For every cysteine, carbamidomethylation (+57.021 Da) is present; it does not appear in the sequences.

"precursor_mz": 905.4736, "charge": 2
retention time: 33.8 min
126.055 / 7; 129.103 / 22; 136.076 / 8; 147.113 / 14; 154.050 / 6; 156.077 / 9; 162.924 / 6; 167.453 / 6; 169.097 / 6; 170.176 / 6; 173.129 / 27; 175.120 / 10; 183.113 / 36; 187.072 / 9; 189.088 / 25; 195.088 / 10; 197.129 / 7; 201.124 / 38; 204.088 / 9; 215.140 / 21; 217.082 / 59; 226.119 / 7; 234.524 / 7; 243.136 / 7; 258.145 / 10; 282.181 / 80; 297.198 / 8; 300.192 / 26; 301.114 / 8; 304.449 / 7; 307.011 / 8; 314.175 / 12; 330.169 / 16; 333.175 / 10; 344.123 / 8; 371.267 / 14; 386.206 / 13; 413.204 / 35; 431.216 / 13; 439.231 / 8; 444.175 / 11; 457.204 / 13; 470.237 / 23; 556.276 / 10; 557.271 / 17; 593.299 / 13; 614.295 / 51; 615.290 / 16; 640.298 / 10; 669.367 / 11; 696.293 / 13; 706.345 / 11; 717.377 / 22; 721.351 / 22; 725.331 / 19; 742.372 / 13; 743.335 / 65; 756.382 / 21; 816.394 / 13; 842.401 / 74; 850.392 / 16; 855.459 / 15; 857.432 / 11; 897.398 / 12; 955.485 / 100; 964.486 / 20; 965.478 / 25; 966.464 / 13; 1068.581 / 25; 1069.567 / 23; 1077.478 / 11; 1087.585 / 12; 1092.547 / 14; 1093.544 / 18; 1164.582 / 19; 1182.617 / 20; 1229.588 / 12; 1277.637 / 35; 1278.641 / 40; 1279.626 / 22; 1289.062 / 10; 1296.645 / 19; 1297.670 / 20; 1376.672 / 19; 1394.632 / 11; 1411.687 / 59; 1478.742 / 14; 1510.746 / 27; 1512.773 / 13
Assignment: VTVVDNNIIVEGSHGEK - 99%
Elemental formula: C77H128N22O28 | Bond coverage: 14 of 16 | Observed mass: 1808.933 Da | Residues the ladder does not order: V1-T2, G15-E16
Fragment matches:
  129.103 y1-H2O
  147.113 y1
  173.129 a2
  183.113 b2-H2O
  187.072 internal EG
  195.088 internal HG
  201.124 b2
  258.145 y2-H2O
  282.181 b3-H2O
  300.192 b3
  333.175 y3
  344.123 internal DNN
  457.204 internal DNNI
  470.237 y4
  557.271 y5
  614.295 y6
  706.345 y13++
  725.331 y7-H2O
  742.372 b7
  743.335 y7
  842.401 y8
  855.459 b8
  955.485 y9
  1068.581 y10
  1182.617 y11
  1278.641 y12-H2O
  1279.626 y12-NH3
  1296.645 y12
  1411.687 y13
  1510.746 y14

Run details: Digestion protease: trypsin. The technique used to fragment the peptides was HCD.